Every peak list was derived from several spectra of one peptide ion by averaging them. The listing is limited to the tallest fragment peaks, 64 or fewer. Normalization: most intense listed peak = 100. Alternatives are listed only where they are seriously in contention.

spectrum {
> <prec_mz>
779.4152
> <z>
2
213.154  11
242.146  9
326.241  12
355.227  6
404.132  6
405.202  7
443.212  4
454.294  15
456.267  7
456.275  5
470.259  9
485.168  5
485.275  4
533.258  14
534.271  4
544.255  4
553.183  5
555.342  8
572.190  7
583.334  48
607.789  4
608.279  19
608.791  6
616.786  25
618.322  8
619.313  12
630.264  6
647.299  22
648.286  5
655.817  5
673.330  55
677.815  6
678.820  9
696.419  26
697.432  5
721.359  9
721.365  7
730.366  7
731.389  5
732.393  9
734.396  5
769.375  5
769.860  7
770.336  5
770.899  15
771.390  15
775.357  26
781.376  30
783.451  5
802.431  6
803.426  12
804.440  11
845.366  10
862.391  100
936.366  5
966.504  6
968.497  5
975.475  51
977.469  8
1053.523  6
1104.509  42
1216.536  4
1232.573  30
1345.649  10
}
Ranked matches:
1) VLIQEISQNQETR - 99%
PTMs: none | Order taken from the database: V1-L2, E11-R13
Fragment assignments: 862.391: y7; 673.330: y11^2; 975.475: y8; 583.334: b5; 1104.509: y9; 1232.573: y10; 775.357: y6; 696.419: b6; 616.786: y10^2; 647.299: y5; 608.279: y10-NH3^2; 770.899: parent-NH3^2; 771.390: parent-NH3^2+i; 454.294: b4; 533.258: y4; 326.241: b3; 213.154: b2; 845.366: y7-NH3; 1345.649: y11; 242.146: internal-IQ; 555.342: a5; 405.202: y3; 721.365: y12-NH3^2; 355.227: internal-LIQ; 608.791: y10-NH3^2+i; 630.264: y5-NH3; 697.432: b6+i; 783.451: b7; 443.212: internal-ISQN; 607.789: y10-H2O^2; 544.255: y9-NH3^2

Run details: Sample: Zea mays. Acquired with CID fragmentation.